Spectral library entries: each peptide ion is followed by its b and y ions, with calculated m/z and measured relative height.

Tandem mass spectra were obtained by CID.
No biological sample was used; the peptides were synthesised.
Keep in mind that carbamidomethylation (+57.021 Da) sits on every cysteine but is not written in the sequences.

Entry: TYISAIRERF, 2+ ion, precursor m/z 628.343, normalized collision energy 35
m/z=265.118, rel=562, ann=b2
m/z=322.187, rel=437, ann=y2
m/z=451.230, rel=187, ann=y3
m/z=496.288, rel=187, ann=y8^2+
m/z=536.271, rel=250, ann=b5
m/z=545.804, rel=999, ann=b9^2+
m/z=577.819, rel=125, ann=y9^2+
m/z=607.331, rel=687, ann=y4
m/z=805.457, rel=187, ann=b7
m/z=934.499, rel=500, ann=b8

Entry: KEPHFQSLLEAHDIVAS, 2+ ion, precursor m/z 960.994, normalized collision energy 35
m/z=492.257, rel=20, ann=b4
m/z=639.325, rel=20, ann=b5
m/z=641.325, rel=30, ann=y6
m/z=709.365, rel=50, ann=b12^2+
m/z=712.362, rel=50, ann=y7
m/z=767.383, rel=290, ann=b6
m/z=783.899, rel=10, ann=y14^2+
m/z=823.420, rel=529, ann=b14^2+
m/z=832.426, rel=210, ann=y15^2+
m/z=841.405, rel=40, ann=y8
m/z=854.416, rel=20, ann=b7
m/z=872.954, rel=839, ann=b15^2+
m/z=896.947, rel=40, ann=y16^2+
m/z=908.473, rel=999, ann=b16^2+
m/z=967.500, rel=10, ann=b8
m/z=1067.573, rel=10, ann=y10
m/z=1080.584, rel=60, ann=b9
m/z=1154.605, rel=40, ann=y11
m/z=1209.626, rel=100, ann=b10
m/z=1280.663, rel=60, ann=b11
m/z=1282.664, rel=20, ann=y12
m/z=1417.722, rel=40, ann=b12
m/z=1429.732, rel=30, ann=y13
m/z=1663.844, rel=20, ann=y15

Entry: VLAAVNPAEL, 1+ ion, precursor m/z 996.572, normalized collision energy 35
m/z=355.234, rel=30, ann=b4
m/z=429.234, rel=160, ann=y4
m/z=454.302, rel=30, ann=b5
m/z=543.277, rel=250, ann=y5
m/z=568.345, rel=350, ann=b6
m/z=642.346, rel=50, ann=y6
m/z=665.398, rel=30, ann=b7
m/z=713.383, rel=80, ann=y7
m/z=736.435, rel=150, ann=b8
m/z=784.420, rel=140, ann=y8
m/z=865.478, rel=999, ann=b9

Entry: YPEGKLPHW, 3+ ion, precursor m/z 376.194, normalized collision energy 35
m/z=205.097, rel=130, ann=y1
m/z=220.108, rel=20, ann=y3^2+
m/z=261.123, rel=40, ann=b2
m/z=276.650, rel=90, ann=y4^2+
m/z=288.145, rel=20, ann=b5^2+
m/z=340.698, rel=20, ann=y5^2+
m/z=342.156, rel=30, ann=y2
m/z=344.687, rel=60, ann=b6^2+
m/z=369.208, rel=210, ann=y6^2+
m/z=390.166, rel=60, ann=b3
m/z=433.730, rel=80, ann=y7^2+
m/z=439.209, rel=170, ann=y3
m/z=461.743, rel=150, ann=b8^2+
m/z=482.256, rel=999, ann=y8^2+
m/z=552.293, rel=60, ann=y4
m/z=575.282, rel=40, ann=b5
m/z=737.409, rel=20, ann=y6

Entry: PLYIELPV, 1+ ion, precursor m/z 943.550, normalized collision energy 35
m/z=374.207, rel=20, ann=b3
m/z=457.266, rel=10, ann=y4
m/z=487.292, rel=40, ann=b4
m/z=570.350, rel=40, ann=y5
m/z=616.334, rel=220, ann=b5
m/z=729.418, rel=999, ann=b6
m/z=826.471, rel=130, ann=b7

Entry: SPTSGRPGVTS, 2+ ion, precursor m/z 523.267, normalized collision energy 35
m/z=185.092, rel=90, ann=b2
m/z=207.098, rel=110, ann=y2
m/z=286.140, rel=50, ann=b3
m/z=337.185, rel=80, ann=y7^2+
m/z=363.187, rel=20, ann=y4
m/z=373.172, rel=50, ann=b4
m/z=380.701, rel=30, ann=y8^2+
m/z=420.222, rel=120, ann=b9^2+
m/z=430.193, rel=50, ann=b5
m/z=431.225, rel=260, ann=y9^2+
m/z=460.240, rel=360, ann=y5
m/z=470.746, rel=999, ann=b10^2+
m/z=479.751, rel=420, ann=y10^2+
m/z=586.294, rel=400, ann=b6
m/z=616.341, rel=50, ann=y6
m/z=673.363, rel=380, ann=y7
m/z=683.347, rel=20, ann=b7
m/z=740.369, rel=20, ann=b8
m/z=760.395, rel=370, ann=y8
m/z=839.437, rel=270, ann=b9
m/z=861.442, rel=330, ann=y9
m/z=940.485, rel=50, ann=b10
m/z=958.495, rel=20, ann=y10

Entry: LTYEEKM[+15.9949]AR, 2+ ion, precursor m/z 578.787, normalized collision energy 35
m/z=215.139, rel=62, ann=b2
m/z=246.156, rel=21, ann=y2
m/z=390.189, rel=21, ann=y6^2+
m/z=393.191, rel=104, ann=y3
m/z=471.721, rel=999, ann=y7^2+
m/z=507.245, rel=62, ann=b4
m/z=521.286, rel=208, ann=y4
m/z=522.245, rel=541, ann=y8^2+
m/z=636.288, rel=42, ann=b5
m/z=650.329, rel=291, ann=y5
m/z=764.383, rel=21, ann=b6
m/z=779.372, rel=229, ann=y6
m/z=942.435, rel=270, ann=y7
m/z=982.455, rel=21, ann=b8

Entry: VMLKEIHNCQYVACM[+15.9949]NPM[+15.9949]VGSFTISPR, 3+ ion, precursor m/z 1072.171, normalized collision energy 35
m/z=359.204, rel=217, ann=y3
m/z=360.706, rel=36, ann=y6^2+
m/z=426.244, rel=12, ann=b7^2+
m/z=472.295, rel=96, ann=b4
m/z=482.267, rel=36, ann=y9^2+
m/z=555.784, rel=120, ann=y10^2+
m/z=573.336, rel=217, ann=y5
m/z=601.338, rel=36, ann=b5
m/z=604.311, rel=205, ann=y11^2+
m/z=627.310, rel=24, ann=b10^2+
m/z=708.842, rel=84, ann=b11^2+
m/z=714.422, rel=84, ann=b6
m/z=720.404, rel=156, ann=y6
m/z=734.850, rel=48, ann=y13^2+
m/z=758.376, rel=144, ann=b12^2+
m/z=793.895, rel=169, ann=b13^2+
m/z=807.436, rel=180, ann=y7
m/z=814.865, rel=36, ann=y14^2+
m/z=850.384, rel=108, ann=y15^2+
m/z=851.481, rel=169, ann=b7
m/z=864.457, rel=842, ann=y8
m/z=873.910, rel=48, ann=b14^2+
m/z=899.918, rel=84, ann=y16^2+
m/z=947.428, rel=205, ann=b15^2+
m/z=963.526, rel=229, ann=y9
m/z=965.524, rel=132, ann=b8
m/z=981.450, rel=144, ann=y17^2+
m/z=1004.449, rel=999, ann=b16^2+
m/z=1045.479, rel=361, ann=y18^2+
m/z=1052.975, rel=60, ann=b17^2+
m/z=1110.561, rel=60, ann=y10
m/z=1125.554, rel=48, ann=b9
m/z=1126.493, rel=156, ann=b18^2+
m/z=1176.027, rel=349, ann=b19^2+
m/z=1182.516, rel=60, ann=y20^2+
m/z=1204.538, rel=96, ann=b20^2+
m/z=1207.614, rel=806, ann=y11
m/z=1248.054, rel=36, ann=b21^2+
m/z=1251.045, rel=180, ann=y21^2+
m/z=1253.613, rel=144, ann=b10
m/z=1307.587, rel=48, ann=y22^2+
m/z=1321.657, rel=325, ann=y12
m/z=1372.108, rel=48, ann=y23^2+
m/z=1416.676, rel=96, ann=b11
m/z=1428.654, rel=518, ann=b24^2+
m/z=1436.156, rel=36, ann=y24^2+
m/z=1468.692, rel=72, ann=y13
m/z=1472.170, rel=72, ann=b25^2+
m/z=1515.745, rel=217, ann=b12
m/z=1586.782, rel=120, ann=b13
m/z=1628.723, rel=84, ann=y14
m/z=1699.760, rel=156, ann=y15
m/z=1746.812, rel=24, ann=b14
m/z=1798.828, rel=24, ann=y16
m/z=1893.848, rel=24, ann=b15

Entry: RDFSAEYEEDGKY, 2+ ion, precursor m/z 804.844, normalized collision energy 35
m/z=272.135, rel=40, ann=b2
m/z=310.176, rel=40, ann=y2
m/z=367.198, rel=190, ann=y3
m/z=419.204, rel=30, ann=b3
m/z=482.225, rel=90, ann=y4
m/z=506.236, rel=90, ann=b4
m/z=552.230, rel=10, ann=y9^2+
m/z=564.236, rel=30, ann=b9^2+
m/z=577.273, rel=220, ann=b5
m/z=595.746, rel=30, ann=y10^2+
m/z=611.267, rel=120, ann=y5
m/z=621.749, rel=40, ann=b10^2+
m/z=650.260, rel=80, ann=b11^2+
m/z=669.280, rel=40, ann=y11^2+
m/z=706.315, rel=679, ann=b6
m/z=714.307, rel=330, ann=b12^2+
m/z=726.794, rel=20, ann=y12^2+
m/z=740.310, rel=150, ann=y6
m/z=869.379, rel=490, ann=b7
m/z=903.373, rel=200, ann=y7
m/z=998.421, rel=559, ann=b8
m/z=1032.416, rel=40, ann=y8
m/z=1103.453, rel=30, ann=y9
m/z=1127.464, rel=549, ann=b9
m/z=1190.485, rel=20, ann=y10
m/z=1242.491, rel=999, ann=b10
m/z=1299.512, rel=579, ann=b11
m/z=1337.553, rel=70, ann=y11
m/z=1427.607, rel=60, ann=b12
m/z=1452.580, rel=10, ann=y12

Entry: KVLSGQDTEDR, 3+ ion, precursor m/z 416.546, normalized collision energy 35
m/z=175.119, rel=40, ann=y1
m/z=228.171, rel=10, ann=b2
m/z=260.622, rel=40, ann=y4^2+
m/z=290.146, rel=60, ann=y2
m/z=307.187, rel=140, ann=b6^2+
m/z=318.135, rel=60, ann=y5^2+
m/z=341.255, rel=110, ann=b3
m/z=364.701, rel=90, ann=b7^2+
m/z=382.164, rel=10, ann=y6^2+
m/z=410.675, rel=999, ann=y7^2+
m/z=428.287, rel=20, ann=b4
m/z=454.191, rel=70, ann=y8^2+
m/z=479.746, rel=20, ann=b9^2+
m/z=485.308, rel=30, ann=b5
m/z=510.733, rel=20, ann=y9^2+
m/z=520.236, rel=80, ann=y4
m/z=613.367, rel=60, ann=b6
m/z=635.263, rel=130, ann=y5
m/z=728.394, rel=30, ann=b7

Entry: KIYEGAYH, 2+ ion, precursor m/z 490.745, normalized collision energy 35
m/z=156.077, rel=200, ann=y1
m/z=224.103, rel=20, ann=y4^2+
m/z=242.186, rel=80, ann=b2
m/z=319.140, rel=100, ann=y2
m/z=370.156, rel=10, ann=y6^2+
m/z=390.177, rel=40, ann=y3
m/z=405.250, rel=40, ann=b3
m/z=426.698, rel=20, ann=y7^2+
m/z=447.199, rel=230, ann=y4
m/z=534.292, rel=60, ann=b4
m/z=576.241, rel=140, ann=y5
m/z=662.351, rel=60, ann=b6
m/z=739.305, rel=999, ann=y6
m/z=825.414, rel=360, ann=b7
m/z=852.389, rel=549, ann=y7

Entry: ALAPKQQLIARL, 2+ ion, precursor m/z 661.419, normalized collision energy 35
m/z=256.166, rel=10, ann=b3
m/z=288.203, rel=20, ann=y2
m/z=357.237, rel=20, ann=y6^2+
m/z=359.240, rel=60, ann=y3
m/z=472.324, rel=60, ann=y4
m/z=481.313, rel=20, ann=b5
m/z=482.303, rel=20, ann=b9^2+
m/z=485.314, rel=90, ann=y8^2+
m/z=517.821, rel=20, ann=b10^2+
m/z=533.840, rel=999, ann=y9^2+
m/z=569.359, rel=380, ann=y10^2+
m/z=585.408, rel=60, ann=y5
m/z=595.872, rel=350, ann=b11^2+
m/z=609.372, rel=30, ann=b6
m/z=625.901, rel=40, ann=y11^2+
m/z=713.467, rel=80, ann=y6
m/z=737.430, rel=20, ann=b7
m/z=841.525, rel=200, ann=y7
m/z=850.515, rel=20, ann=b8
m/z=963.599, rel=20, ann=b9
m/z=969.620, rel=40, ann=y8
m/z=1034.636, rel=20, ann=b10
m/z=1066.673, rel=200, ann=y9
m/z=1137.710, rel=30, ann=y10

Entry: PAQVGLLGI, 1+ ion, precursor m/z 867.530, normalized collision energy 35
m/z=297.156, rel=200, ann=b3
m/z=396.224, rel=130, ann=b4
m/z=453.246, rel=60, ann=b5
m/z=566.330, rel=559, ann=b6
m/z=571.381, rel=100, ann=y6
m/z=679.414, rel=999, ann=b7
m/z=699.440, rel=60, ann=y7
m/z=736.435, rel=380, ann=b8